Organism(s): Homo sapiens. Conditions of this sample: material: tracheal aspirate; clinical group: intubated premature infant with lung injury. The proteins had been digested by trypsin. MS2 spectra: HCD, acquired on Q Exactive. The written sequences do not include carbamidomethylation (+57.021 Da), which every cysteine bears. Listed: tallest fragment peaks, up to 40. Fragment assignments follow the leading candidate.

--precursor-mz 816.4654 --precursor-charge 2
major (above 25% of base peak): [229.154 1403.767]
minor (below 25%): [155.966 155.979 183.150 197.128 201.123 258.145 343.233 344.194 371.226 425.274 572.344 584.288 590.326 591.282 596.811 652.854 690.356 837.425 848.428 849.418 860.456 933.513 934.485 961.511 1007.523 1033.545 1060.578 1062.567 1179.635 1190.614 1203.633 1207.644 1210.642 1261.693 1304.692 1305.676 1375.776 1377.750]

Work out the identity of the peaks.
229.15 is y2 +PI | 425.27 is y4 +PV | 572.34 is y5 +F | 1261.69 is y11 | 201.12 is b2 +SL | 258.15 is b3 +G | 371.23 is b4 +L | 848.43 is b8 | 961.51 is b9 +I | 1060.58 is b10 +V | 1207.64 is b11 +F | 1304.69 is b12 +P | 652.85 is b12²⁺ | 1403.77 is b13 +V | 1190.61 is b11-NH3 | 343.23 is a4 | 933.51 is a9 | 1375.78 is a13 | 197.13 is internal-PV | 344.19 is internal-VFP | 690.36 is internal-PENHIV

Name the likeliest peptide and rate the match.
SLGLPENHIVFPVPI, probability 99%

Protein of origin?
Neutrophil gelatinase-associated lipocalin (LCN2, P80188), residues 178 to 192.

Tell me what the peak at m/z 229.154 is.
m/z 229.154 corresponds to y2, i.e. the last 2 residues (PI), charge 1+.

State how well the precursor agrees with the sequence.
The calculated m/z equals 816.4614; accordingly, the error equals +4.9 ppm.